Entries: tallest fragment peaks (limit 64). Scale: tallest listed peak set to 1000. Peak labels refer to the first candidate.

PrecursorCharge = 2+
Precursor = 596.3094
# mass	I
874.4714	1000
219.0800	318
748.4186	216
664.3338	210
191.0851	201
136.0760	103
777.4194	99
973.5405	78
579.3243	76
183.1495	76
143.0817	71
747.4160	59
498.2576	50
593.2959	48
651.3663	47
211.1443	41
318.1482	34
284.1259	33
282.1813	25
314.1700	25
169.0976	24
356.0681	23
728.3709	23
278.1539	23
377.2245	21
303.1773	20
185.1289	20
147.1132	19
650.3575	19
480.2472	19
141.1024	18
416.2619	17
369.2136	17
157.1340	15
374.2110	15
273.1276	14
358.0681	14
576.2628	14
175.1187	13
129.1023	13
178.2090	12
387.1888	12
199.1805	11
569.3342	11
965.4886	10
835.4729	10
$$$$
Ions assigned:
147.1132,y1 +K
278.1539,y2 +M
377.2245,y3 +V
593.2959,y5 +SE
664.3338,y6 +A
777.4194,y7 +I
874.4714,y8 +P
973.5405,y9 +V
219.0800,b2 +SM
318.1482,b3 +V
129.1023,y1-H2O
191.0851,a2
157.1340,int. IA-CO
183.1495,int. PI-CO
185.1289,int. IA
211.1443,int. PI
282.1813,int. PIA
369.2136,int. PIAS
387.1888,int. ASEV
498.2576,int. PIASE
ID: SMVPIASEVMK
Reliability: 99%
Lower-ranked matches: none
Matched intensity: 72%; Neutral mass: 1190.604 Da; Termini: one end was not made by the enzyme

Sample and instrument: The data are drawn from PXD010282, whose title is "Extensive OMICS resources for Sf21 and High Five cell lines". Species listed for the study: Spodoptera frugiperda and Trichoplusia ni. Conditions of this sample: strain: High Five; material: cells; extract: tryptic peptides, high pH reversed-phase prefractionated; method: MaxQuant Andromeda peak list, HCD FTMS. Protease: trypsin. Processing: isotope clusters collapsed and converted to charge 1; other peaks left as measured.